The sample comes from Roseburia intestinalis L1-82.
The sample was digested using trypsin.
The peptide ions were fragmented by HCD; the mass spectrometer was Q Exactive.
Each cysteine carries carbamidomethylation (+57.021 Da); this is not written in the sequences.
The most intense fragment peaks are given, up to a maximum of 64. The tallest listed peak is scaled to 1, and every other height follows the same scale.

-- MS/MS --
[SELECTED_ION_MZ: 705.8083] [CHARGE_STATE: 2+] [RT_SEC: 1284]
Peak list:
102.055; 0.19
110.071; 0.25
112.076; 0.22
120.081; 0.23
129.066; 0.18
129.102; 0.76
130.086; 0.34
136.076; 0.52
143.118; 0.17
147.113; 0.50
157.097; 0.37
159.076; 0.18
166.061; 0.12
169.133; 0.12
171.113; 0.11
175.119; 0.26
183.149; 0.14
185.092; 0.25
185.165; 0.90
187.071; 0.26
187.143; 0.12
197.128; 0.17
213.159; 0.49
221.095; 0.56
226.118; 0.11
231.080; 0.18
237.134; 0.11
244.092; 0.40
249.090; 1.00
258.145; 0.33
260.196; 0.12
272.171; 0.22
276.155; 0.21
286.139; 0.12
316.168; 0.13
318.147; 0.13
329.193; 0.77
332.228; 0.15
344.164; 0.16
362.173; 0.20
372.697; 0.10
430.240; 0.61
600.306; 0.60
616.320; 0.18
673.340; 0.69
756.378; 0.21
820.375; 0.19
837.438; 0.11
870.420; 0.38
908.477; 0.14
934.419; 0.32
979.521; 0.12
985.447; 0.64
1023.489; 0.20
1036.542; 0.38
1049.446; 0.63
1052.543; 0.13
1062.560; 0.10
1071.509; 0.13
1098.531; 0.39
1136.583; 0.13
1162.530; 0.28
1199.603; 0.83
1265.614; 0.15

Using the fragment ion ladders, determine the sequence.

The uncharged mass of the precursor at m/z 705.8083 (2+) is 1409.602 Da.

y ladder from the C-terminus, baseline water + proton = 19.018:
y1 175.119: +156.101 = R
y2 272.171: +97.052 = P
y3 329.193: +57.022 = G
y4 430.240: +101.047 = T
y5 616.320: +186.080 = W
y6 673.340: +57.020 = G
y7 820.375: +147.035 = M(+15.99)
y8 934.419: +114.044 = N
y9 1049.446: +115.027 = D
y10 1162.530: +113.084 = L/I
Intact peptide (MH+) less the final y ion: 248.08 = perhaps M(+15.99) + T (order unknown)

The b ladder begins at 1.007 (a proton) and is read from the N-terminus:
b2 249.090: +248.083 = perhaps M(+15.99) + T (order unknown)
b3 362.173: +113.083 = L/I

Partial sequence: [248.083]LDNM(ox)GWTGPR. Read L as L or I.

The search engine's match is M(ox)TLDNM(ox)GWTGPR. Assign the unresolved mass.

248.083 = M(ox)T (calculated 248.083)
Calculated mass 1409.607 Da; observed 1409.602 Da.

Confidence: 99%
Peaks accounted for: 175.119 = y1 | 185.092 = b2-CH4SO | 221.095 = a2 | 231.080 = b2-H2O | 249.090 = b2 | 272.171 = y2 | 329.193 = y3 | 344.164 = b3-H2O | 362.173 = b3 | 430.240 = y4 | 616.320 = y5 | 673.340 = y6 | 756.378 = y7-CH4SO | 820.375 = y7 | 870.420 = y8-CH4SO | 934.419 = y8 | 985.447 = y9-CH4SO | 1049.446 = y9 | 1098.531 = y10-CH4SO | 1162.530 = y10